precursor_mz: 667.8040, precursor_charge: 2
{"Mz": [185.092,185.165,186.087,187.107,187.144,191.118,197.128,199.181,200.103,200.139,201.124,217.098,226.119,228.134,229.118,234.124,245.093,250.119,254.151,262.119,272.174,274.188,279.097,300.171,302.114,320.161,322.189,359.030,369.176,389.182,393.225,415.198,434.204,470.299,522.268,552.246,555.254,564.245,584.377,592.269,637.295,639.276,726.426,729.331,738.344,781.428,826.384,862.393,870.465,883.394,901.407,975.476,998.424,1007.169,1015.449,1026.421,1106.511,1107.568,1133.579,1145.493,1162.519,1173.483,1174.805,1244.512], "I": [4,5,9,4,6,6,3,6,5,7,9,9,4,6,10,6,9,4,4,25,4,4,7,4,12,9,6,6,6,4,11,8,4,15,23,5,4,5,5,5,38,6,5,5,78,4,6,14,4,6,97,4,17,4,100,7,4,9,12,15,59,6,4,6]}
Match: TAFNYTDEAFR - 99%
Modified residues: none
Molecular formula: C60H83N15O20
Monoisotopic mass: 1333.5939 Da
Matched intensity: 62%
Bonds covered: 8 of 10
Organism: Saccharomyces cerevisiae
Measured neutral mass: 1333.593 Da
Residues the ladder does not order: T1-A2, F10-R11
Peaks accounted for: 322.189 (y2), 393.225 (y3), 522.268 (y4), 637.295 (y5), 738.344 (y6), 901.407 (y7), 1015.449 (y8), 1162.519 (y9), 320.161 (b3), 434.204 (b4), 883.394 (y7-H2O), 998.424 (y8-NH3), 1145.493 (y9-NH3), 234.124 (FN-CO internal), 262.119 (FN internal)

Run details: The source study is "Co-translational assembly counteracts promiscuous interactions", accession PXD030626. The specimen is from Saccharomyces cerevisiae. Sample details: material: affinity pull-down eluate. The peptides come from proteins digested with trypsin. Recorded on Orbitrap Fusion Lumos. Where isotope peaks gave a fragment's charge, it was converted to its singly charged m/z.